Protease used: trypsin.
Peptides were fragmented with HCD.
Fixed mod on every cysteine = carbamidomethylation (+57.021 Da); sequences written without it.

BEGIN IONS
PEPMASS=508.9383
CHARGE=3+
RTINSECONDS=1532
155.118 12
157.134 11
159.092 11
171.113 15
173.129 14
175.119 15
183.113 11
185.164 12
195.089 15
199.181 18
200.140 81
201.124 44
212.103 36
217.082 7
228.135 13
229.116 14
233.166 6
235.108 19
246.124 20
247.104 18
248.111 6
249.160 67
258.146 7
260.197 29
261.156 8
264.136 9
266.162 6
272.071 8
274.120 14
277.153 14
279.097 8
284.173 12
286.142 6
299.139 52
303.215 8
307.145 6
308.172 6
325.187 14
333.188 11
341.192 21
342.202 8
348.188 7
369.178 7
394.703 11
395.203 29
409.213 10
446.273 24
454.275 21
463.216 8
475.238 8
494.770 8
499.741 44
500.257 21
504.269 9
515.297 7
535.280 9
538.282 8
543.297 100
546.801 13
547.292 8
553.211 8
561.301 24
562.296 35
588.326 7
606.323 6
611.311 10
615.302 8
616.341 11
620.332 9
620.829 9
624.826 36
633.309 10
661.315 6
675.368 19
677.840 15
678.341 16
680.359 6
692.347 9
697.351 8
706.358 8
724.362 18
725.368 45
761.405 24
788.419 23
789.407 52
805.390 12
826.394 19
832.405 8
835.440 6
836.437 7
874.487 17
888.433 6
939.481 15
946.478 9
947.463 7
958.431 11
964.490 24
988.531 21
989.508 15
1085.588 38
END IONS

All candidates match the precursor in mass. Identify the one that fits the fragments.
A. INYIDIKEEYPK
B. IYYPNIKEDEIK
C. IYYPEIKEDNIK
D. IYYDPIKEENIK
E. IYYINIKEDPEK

IYYPNIKEDEIK, listed as B.

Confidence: 99%
Marked peaks: 249.160 -> a2, 260.197 -> y2, 277.153 -> b2, 325.187 -> internal PNI, 494.770 -> y8^2, 504.269 -> y4, 543.297 -> y9^2, 615.302 -> y5-18, 624.826 -> y10^2, 633.309 -> y5, 697.351 -> y11-18^2, 706.358 -> y11^2, 761.405 -> y6, 874.487 -> y7, 988.531 -> y8, 1085.588 -> y9